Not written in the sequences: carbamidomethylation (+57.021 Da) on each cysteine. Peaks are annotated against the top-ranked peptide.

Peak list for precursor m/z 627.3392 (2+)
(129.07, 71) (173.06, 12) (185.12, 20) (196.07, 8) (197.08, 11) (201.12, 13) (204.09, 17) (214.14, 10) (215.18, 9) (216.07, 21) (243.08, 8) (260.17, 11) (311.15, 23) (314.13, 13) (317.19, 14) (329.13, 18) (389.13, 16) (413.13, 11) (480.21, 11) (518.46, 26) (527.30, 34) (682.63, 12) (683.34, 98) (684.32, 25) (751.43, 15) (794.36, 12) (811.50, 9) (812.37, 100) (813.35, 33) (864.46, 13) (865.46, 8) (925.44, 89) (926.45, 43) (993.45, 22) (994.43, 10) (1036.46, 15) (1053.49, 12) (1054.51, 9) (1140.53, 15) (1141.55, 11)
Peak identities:
y_1+: 185.12
y_2+: 314.13
y_3+: 413.13
y_4+: 527.30
y_6+: 683.34
y_7+: 812.37
y_8+: 925.44
y_9+: 1053.49
y_10+: 1140.53
b_2+: 201.12
b_3+: 329.13
y_7-H2O+: 794.36
y_9-NH3+: 1036.46
b_3-H2O+: 311.15
a_2+: 173.06
y_6+ 13C: 684.32
y_7+ 13C: 813.35
y_8+ 13C: 926.45
y_9+ 13C: 1054.51
y_10+ 13C: 1141.55
Putative peptide: LSQLEGVNVER[Label:13C(6)15N(4)], probability 99%
Mass error: -1.0 ppm
Source protein: Vacuolar protein sorting-associated protein 35 (VPS35, Q96QK1)
Residues: 227-237
Organism: Homo sapiens
Residues whose order the peaks leave open: G6-V7

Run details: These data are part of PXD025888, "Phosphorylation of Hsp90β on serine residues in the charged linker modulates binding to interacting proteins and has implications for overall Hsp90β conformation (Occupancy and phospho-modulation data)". Organism of origin: Homo sapiens. MS used: Orbitrap Fusion. MS2 resolution: low (0.5 m/z tolerance).